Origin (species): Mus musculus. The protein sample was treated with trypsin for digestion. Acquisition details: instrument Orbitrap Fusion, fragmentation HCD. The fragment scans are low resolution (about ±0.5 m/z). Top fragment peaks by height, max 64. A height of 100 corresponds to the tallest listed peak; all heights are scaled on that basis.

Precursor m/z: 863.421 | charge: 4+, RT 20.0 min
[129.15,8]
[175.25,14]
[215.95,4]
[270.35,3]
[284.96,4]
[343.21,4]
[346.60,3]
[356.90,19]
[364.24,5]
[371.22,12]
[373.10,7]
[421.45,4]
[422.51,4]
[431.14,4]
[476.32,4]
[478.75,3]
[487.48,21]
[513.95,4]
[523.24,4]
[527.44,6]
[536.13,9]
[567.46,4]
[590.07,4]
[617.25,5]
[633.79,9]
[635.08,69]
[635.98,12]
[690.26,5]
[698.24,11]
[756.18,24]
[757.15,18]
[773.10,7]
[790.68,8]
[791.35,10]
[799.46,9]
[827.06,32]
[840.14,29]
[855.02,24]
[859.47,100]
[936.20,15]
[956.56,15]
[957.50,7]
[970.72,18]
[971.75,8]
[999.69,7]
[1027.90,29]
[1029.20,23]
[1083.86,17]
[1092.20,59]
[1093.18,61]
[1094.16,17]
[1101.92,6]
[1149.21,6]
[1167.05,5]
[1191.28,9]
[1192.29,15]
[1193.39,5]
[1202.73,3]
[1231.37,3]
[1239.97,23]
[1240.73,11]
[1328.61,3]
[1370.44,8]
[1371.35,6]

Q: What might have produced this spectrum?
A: ARRPQYSNPPVQGEVMEGADNQGAGEQGRPVR
Confidence in the match: 99%
Lower-ranked matches: none

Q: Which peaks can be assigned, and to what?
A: 175.25 is y1, 356.90 is y6^2+, 371.22 is y3, 487.48 is b8^2+, 513.95 is y10^2+, 527.44 is y4, 536.13 is b9^2+, 567.46 is y5-17, 633.79 is b11^2+, 635.08 is y12^2+, 698.24 is b12^2+, 791.35 is b14^2+, 827.06 is y24^3+, 859.47 is b7, 936.20 is y18^2+, 956.56 is b8-17 or b27^3+, 970.72 is b17^2+, 1027.90 is b29^3+, 1029.20 is y20^2+, 1092.20 is b20^2+, 1093.18 is y21^2+, 1149.21 is b21^2+, 1191.28 is y23^2+, 1239.97 is y24^2+, 1370.44 is b26^2+

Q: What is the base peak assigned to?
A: That peak, m/z 859.47, is b7: the first 7 residues (ARRPQYS), charge 1+.

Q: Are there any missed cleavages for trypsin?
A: Missed sites: 1, after R2.